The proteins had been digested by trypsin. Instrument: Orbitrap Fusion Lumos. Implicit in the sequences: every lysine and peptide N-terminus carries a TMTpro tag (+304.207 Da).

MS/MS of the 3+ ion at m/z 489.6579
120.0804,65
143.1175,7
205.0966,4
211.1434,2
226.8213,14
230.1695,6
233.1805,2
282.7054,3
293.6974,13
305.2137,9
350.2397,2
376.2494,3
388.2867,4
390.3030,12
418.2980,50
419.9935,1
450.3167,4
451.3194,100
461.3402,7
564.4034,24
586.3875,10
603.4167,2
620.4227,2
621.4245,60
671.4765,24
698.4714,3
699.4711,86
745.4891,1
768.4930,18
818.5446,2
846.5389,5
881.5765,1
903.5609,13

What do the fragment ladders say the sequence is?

Precursor neutral mass is 1465.952 Da (m/z 489.6579, charge state 3+).

We read the y series from the C-terminus, starting from water plus a proton (19.018):
y1 451.3194: +432.3016 = K(+304.21)
y2 564.4034: +113.0840 = L/I
y3 621.4245: +57.0211 = G
y4 768.4930: +147.0685 = F
y5 881.5765: +113.0835 = L/I
Delta (MH+ - last y): 585.38 = an unread stretch

b series, reading in from the N-terminus, initial value a proton (1.007):
b1 418.2980: +417.2907 = L/I with the terminal +304.21
b3 586.3875: +168.0895 = a gap consistent with A + P
b4 699.4711: +113.0836 = L/I
b5 846.5389: +147.0678 = F
b6 903.5609: +57.0220 = G
Mass difference, last b ion to MH+ minus H2O: 545.39 = a gap consistent with K(+304.21) + L/I

Sequence with mass gaps: L[168.0895]LFGLK. Read L as L or I.

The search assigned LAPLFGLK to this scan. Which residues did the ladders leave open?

AP weighs 168.090, for the gap of 168.0895.
Its calculated mass is 1465.952 Da, and the precursor gives 1465.952.

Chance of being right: 99%
Peak labels: 451.3194 [y1], 699.4711 [b4], 120.0804 [imm F], 621.4245 [y3], 418.2980 [b1], 564.4034 [y2], 671.4765 [a4], 768.4930 [y4], 903.5609 [b6], 390.3030 [a1], 586.3875 [b3], 305.2137 [intact tag], 461.3402 [a2], 846.5389 [b5], 205.0966 [internal-FG], 282.7054 [y2++], 211.1434 [internal-PL], 818.5446 [a5], 603.4167 [y3-H2O], 881.5765 [y5]